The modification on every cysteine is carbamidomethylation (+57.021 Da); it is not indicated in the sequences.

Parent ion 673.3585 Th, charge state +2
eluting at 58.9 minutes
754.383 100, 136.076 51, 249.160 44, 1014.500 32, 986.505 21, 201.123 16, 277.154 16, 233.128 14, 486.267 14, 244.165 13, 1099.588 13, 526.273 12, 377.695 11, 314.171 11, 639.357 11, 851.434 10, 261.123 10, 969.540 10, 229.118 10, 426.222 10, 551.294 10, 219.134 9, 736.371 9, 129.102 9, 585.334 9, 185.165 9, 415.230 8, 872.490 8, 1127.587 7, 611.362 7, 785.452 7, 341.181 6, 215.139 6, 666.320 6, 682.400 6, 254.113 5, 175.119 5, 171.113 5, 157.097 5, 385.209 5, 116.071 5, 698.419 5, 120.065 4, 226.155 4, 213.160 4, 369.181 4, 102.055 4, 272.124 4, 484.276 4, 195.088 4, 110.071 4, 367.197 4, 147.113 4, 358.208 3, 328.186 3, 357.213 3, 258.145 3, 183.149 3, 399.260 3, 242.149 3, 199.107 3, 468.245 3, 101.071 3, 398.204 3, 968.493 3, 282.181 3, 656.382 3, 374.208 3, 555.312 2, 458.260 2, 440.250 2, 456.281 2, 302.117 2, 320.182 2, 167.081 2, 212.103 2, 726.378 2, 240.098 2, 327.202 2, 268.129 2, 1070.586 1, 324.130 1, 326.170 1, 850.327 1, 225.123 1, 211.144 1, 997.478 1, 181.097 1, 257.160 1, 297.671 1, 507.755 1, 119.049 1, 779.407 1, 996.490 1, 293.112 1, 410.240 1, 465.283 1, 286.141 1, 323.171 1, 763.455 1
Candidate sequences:
- RPASNIDPYLVT (confident, 99%)
Formula: C60H96N16O19
Calculated mass: 1344.7038 Da
Precursor error: -1.0 ppm
Matched intensity: 62%
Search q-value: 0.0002
From protein: Glutamine synthetase (GLN1, P32288)
Precursor neutral mass: 1344.702 Da
Stretches of unproven order: R1-N5
Interpreted peaks:
120.065 y1
219.134 y2
526.273 b5
639.357 b6
320.182 b6^2
754.383 b7
377.695 b7^2
851.434 b8
426.222 b8^2
1014.500 b9
507.755 b9^2
1127.587 b10
102.055 y1-H2O
201.123 y2-H2O
736.371 b7-H2O
369.181 b7-NH3^2
996.490 b9-H2O
997.478 b9-NH3
611.362 a6
986.505 a9
1099.588 a10
185.165 internal-LV-CO
213.160 internal-LV
229.118 internal-ID
233.128 internal-PY-CO
249.160 internal-YL-CO
261.123 internal-PY
277.154 internal-YL
326.170 internal-IDP
374.208 internal-PYL
136.076 imm. Y

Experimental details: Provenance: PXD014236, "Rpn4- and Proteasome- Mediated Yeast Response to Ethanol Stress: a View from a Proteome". Material from Saccharomyces cerevisiae was analysed. Sample conditions: medium: YPD. The sample was digested using trypsin. Measured on Q Exactive HF.